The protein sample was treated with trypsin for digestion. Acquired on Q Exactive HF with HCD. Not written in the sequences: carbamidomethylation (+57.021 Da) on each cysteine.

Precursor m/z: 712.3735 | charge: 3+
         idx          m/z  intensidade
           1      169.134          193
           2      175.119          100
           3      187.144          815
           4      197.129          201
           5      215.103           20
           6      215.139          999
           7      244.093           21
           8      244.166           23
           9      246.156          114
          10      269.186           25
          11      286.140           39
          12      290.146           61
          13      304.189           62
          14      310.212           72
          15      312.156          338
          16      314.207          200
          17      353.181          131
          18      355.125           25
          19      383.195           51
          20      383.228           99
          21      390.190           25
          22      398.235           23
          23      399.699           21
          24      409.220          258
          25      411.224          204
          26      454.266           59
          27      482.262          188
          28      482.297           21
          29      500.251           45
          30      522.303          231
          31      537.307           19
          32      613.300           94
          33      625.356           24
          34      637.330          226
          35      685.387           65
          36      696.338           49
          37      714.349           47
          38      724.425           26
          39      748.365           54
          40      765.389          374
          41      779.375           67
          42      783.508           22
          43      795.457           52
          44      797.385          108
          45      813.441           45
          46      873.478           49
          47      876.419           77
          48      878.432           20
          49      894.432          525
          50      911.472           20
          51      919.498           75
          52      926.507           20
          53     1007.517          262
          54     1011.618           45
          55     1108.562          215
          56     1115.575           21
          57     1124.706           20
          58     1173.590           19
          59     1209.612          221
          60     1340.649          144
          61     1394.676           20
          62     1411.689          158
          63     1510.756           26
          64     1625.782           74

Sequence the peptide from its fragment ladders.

With a charge of 3+, the precursor at m/z 712.3735 amounts to 2134.099 Da as a neutral molecule.

With water plus a proton (19.018) as the starting point, the y ladder from the C-terminus reads:
y1 175.119: +156.101 = R
y2 246.156: +71.037 = A
y3 409.220: +163.064 = Y
y4 522.303: +113.083 = L/I
y5 637.330: +115.027 = D
y6 765.389: +128.059 = Q
y7 894.432: +129.043 = E
y8 1007.517: +113.085 = L/I
y9 1108.562: +101.045 = T
y10 1209.612: +101.050 = T
y11 1340.649: +131.037 = M
y12 1411.689: +71.040 = A
y13 1510.756: +99.067 = V
y14 1625.782: +115.026 = D
Subtracting the last y ion from MH+: 509.32 = an unread stretch

b series | from N-terminus | start H+ (1.007):
b2 215.139: +214.132 = perhaps L/I + T (order unknown)
b3 314.207: +99.068 = V
b? 625.356: +311.149 = an unread stretch
b? 724.425: +99.069 = V
b? 795.457: +71.032 = A
b? 926.507: +131.050 = M

b 314.207 plus y 1625.782 differs from the neutral mass plus two protons by 196.12 = perhaps P + V (order unknown)

From these steps alone: <gap 214.132>V<gap 196.12>DVAMTTLEQDLYAR. I and L are not distinguished.

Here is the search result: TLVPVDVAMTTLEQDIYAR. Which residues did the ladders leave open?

Gap 214.132 -> TL (214.132)
Gap 196.12 -> PV (196.121)
Total: 2134.098 Da calculated, 2134.099 Da from the precursor.

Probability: 99%
Ion assignments: 175.12 -> y1, 187.14 -> a2, 197.13 -> b2-H2O, 215.10 -> int. VD, 215.14 -> b2, 244.09 -> int. QD, 246.16 -> y2, 286.14 -> int. DVA, 310.21 -> int. LVP, 312.16 -> int. PVD, 314.21 -> b3, 383.20 -> y6++, 409.22 -> y3, 411.22 -> int. VPVD, 482.26 -> int. PVDVA, 522.30 -> y4, 613.30 -> int. PVDVAM, 625.36 -> b6, 637.33 -> y5, 724.43 -> b7, 748.37 -> y6-NH3, 765.39 -> y6, 795.46 -> b8, 876.42 -> y7-H2O, 894.43 -> y7, 926.51 -> b9, 1007.52 -> y8, 1108.56 -> y9, 1209.61 -> y10, 1340.65 -> y11, 1411.69 -> y12, 1510.76 -> y13, 1625.78 -> y14